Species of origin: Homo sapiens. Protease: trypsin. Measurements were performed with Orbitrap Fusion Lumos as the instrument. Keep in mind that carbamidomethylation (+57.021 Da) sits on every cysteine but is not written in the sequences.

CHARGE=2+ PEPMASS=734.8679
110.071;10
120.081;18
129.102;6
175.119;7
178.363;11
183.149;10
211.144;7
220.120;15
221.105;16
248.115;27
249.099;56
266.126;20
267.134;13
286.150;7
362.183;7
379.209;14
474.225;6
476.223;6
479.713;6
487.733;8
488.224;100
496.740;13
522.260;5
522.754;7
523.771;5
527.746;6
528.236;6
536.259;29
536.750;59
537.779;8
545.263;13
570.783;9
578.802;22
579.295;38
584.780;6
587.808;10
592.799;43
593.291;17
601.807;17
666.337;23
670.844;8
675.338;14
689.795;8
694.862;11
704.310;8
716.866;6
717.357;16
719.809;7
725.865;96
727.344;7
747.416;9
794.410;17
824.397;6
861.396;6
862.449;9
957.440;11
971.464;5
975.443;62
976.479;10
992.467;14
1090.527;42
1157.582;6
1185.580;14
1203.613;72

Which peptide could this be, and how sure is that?
QHLNNDRNPLFT [almost certain, 99%]

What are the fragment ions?
- immonium H, 110.071
- immonium F, 120.081
- internal PL-CO, 183.149
- internal PL, 211.144
- b2-H2O, 248.115
- b2-NH3, 249.099
- b2, 266.126
- y2, 267.134
- b3-NH3, 362.183
- b3, 379.209
- b4-NH3, 476.223
- b8-H2O 2+, 487.733
- b8-NH3 2+, 488.224
- b8 2+, 496.740
- b9-H2O 2+, 536.259
- b9-NH3 2+, 536.750
- b9 2+, 545.263
- b10-H2O 2+, 592.799
- b10-NH3 2+, 593.291
- b10 2+, 601.807
- b11-H2O 2+, 666.337
- y11 2+, 670.844
- b11 2+, 675.338
- b6-H2O, 704.310
- precursor-H2O 2+, 725.865
- y6, 747.416
- b7-NH3, 861.396
- y7, 862.449
- b8-NH3, 975.443
- y8, 976.479
- b8, 992.467
- y9, 1090.527
- b10-NH3, 1185.580
- y10, 1203.613

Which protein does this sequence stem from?
Semenogelin-1 (SEMG1, P04279), residues 451 to 462.

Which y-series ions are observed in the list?
y2, y6, y7, y8, y9, y10 and y11.